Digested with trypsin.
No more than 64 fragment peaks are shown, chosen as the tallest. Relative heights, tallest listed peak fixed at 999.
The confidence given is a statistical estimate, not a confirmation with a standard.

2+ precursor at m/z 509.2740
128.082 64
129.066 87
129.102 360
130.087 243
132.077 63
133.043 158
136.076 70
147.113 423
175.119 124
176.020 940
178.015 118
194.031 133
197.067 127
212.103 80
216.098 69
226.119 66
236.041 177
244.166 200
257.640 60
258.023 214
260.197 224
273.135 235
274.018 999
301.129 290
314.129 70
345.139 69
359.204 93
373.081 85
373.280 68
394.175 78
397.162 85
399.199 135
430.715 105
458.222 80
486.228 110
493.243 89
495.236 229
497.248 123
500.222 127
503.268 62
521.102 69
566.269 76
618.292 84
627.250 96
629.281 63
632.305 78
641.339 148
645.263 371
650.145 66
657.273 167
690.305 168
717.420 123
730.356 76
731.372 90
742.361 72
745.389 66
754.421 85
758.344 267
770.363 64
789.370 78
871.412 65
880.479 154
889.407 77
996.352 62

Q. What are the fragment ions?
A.
147.113 y1 +K
260.197 y2 +L
373.280 y3 +I
717.420 y6 +NTE
880.479 y7 +Y
301.129 b2 +HY
645.263 b5 +NTE
758.344 b6 +I
129.102 y1-H2O
130.087 y1-NH3
397.162 b3-H2O
627.250 b5-H2O
314.129 b5-H2O^2
273.135 a2
730.356 a6
345.139 int. NTE
458.222 int. NTEI
136.076 immonium Y

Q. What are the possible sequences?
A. HYNTEILK
Confidence in the match: very high

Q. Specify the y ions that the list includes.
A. y1, y2, y3, y6 and y7.

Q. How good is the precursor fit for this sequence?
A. Expected m/z 509.2718; deviation +4.3 ppm.

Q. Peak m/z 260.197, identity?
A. The peak at m/z 260.197 is assigned to y2, which represents the last 2 residues (LK), charge 1+.